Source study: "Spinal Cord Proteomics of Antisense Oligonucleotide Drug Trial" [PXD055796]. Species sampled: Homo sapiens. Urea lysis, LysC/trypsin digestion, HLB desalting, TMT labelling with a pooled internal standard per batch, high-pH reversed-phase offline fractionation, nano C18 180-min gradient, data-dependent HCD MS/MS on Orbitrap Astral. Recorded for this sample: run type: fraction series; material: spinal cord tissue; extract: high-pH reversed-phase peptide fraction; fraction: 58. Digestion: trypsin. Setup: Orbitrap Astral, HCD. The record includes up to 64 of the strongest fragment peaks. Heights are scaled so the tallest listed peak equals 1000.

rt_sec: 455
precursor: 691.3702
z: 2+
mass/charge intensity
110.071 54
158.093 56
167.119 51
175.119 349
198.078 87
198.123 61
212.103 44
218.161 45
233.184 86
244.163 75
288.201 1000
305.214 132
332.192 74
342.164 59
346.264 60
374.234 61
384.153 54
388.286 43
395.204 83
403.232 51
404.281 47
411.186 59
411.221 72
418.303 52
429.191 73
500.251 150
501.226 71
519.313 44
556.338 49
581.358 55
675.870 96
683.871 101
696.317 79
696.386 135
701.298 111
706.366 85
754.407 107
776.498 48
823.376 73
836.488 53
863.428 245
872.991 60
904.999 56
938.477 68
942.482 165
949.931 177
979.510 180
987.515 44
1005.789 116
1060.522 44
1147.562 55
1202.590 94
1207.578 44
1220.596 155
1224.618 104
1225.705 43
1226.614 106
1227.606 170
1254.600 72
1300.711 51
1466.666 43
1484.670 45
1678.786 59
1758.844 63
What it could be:
1. [+304.2071]-VDLTMDDIR - 98%
Modifications: a TMTpro tag on the N-terminus
Formula: C52[13C]7H101N13[15N]2O20S
Calculated mass: 1380.7244 Da
Share of listed intensity explained: 37%
Source protein: Phosphatidylinositol transfer protein alpha isoform (PITPNA, Q00169)
Protein's organism: Homo sapiens
Observed mass: 1380.726 Da
Cleavage: one end was not made by the enzyme
Order not fixed by the main ion series: L3-D6
Peak identities: 158.093 is y1-NH3+, 175.119 is y1+, 288.201 is y2+, 305.214 is intact tag, 403.232 is y3+, 404.281 is b1+, 500.251 is y4-H2O+, 501.226 is y4-NH3+, 519.313 is b2+, 863.428 is y7+, 979.510 is b6+